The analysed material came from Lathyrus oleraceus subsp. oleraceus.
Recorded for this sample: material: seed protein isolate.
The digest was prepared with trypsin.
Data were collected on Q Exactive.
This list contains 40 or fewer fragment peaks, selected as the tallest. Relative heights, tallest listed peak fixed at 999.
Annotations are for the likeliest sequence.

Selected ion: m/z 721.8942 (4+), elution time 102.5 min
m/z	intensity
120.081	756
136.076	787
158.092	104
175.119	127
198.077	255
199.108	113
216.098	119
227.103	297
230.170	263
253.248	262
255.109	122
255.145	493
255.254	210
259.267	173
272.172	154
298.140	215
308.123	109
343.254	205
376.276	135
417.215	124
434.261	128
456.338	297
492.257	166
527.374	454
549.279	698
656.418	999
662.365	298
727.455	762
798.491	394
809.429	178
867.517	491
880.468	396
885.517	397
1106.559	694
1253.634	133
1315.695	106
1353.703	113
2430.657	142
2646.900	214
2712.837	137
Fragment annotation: imm F 120.08; imm Y 136.08; y1-NH3 158.09; y1 175.12; internal-PE-CO 199.11; internal-SQ 216.10; internal-PE 227.10; tag ion 230.17; y2-NH3 255.15; y2 272.17; internal-PEA 298.14; internal-SYG 308.12; b1 343.25; b2 456.34; y4 492.26; b3 527.37; y5 549.28; b4 656.42; y6 662.37; b5 727.46; b6 798.49; y7 809.43; b7-H2O 867.52; y8 880.47; b7 885.52; y10 1106.56; y11 1253.63
Peptide: (+229.16)-LLAEAASYGSQLVVFPEAFIGGYPR (firm, 99%)
PTMs: a TMT 6/10/11-plex tag on the N-terminus | Mass error: +3.6 ppm | Bond coverage: 16 of 24 | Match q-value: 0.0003 | Protein match: 3-cyanoalanine hydratase (KIW84_074379, A0A9D4VSN1) | Species: Pisum sativum | Stretches of unproven order: Y8-V14, P16-E17, G22-Y23